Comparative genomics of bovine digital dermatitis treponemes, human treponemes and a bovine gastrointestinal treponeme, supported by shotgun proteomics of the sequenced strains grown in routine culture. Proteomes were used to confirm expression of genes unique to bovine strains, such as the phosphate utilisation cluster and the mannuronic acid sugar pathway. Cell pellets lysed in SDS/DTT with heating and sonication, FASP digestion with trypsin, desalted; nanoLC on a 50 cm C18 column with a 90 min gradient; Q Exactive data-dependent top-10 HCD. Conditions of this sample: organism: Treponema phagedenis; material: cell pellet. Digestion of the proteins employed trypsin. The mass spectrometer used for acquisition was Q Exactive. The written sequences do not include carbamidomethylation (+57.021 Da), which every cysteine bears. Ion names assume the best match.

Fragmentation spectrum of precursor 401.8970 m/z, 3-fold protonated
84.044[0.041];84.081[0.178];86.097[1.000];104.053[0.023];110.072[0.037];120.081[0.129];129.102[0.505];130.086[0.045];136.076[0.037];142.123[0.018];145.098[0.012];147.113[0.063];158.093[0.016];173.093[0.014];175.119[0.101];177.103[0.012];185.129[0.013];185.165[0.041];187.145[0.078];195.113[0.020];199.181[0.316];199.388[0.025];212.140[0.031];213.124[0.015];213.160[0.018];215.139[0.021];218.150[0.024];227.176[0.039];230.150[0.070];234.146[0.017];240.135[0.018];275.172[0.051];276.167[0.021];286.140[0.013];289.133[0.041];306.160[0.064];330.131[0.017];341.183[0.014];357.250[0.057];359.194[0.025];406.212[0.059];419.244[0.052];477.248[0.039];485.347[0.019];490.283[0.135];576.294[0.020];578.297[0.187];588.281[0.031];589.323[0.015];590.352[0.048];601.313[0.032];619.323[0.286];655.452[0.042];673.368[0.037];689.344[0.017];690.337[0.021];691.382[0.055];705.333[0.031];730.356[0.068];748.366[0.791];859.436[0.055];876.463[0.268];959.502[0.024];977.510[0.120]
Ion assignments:
84.044 imm E-H2O
84.081 imm K-NH3
86.097 imm L/I
104.053 imm M
158.093 y1-NH3
175.119 y1
185.129 int. AI
187.145 int. IT-CO
199.181 a2
212.140 int. TK-H2O
215.139 int. IT
227.176 b2
230.150 int. TK
289.133 y2-NH3
306.160 y2
330.131 int. EEA
341.183 int. TKE-H2O
359.194 int. TKE
419.244 y3
490.283 y4
601.313 y5-H2O
619.323 y5
730.356 y6-H2O
748.366 y6
859.436 y7-NH3
876.463 y7
959.502 y8-H2O
977.510 y8
ID: LITKEEAIMR - 99%
Mods: none
Monoisotopic mass: 1202.6693 Da
Error: -0.1 ppm
Bonds covered: 8 of 9
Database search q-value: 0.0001
Order taken from the database: none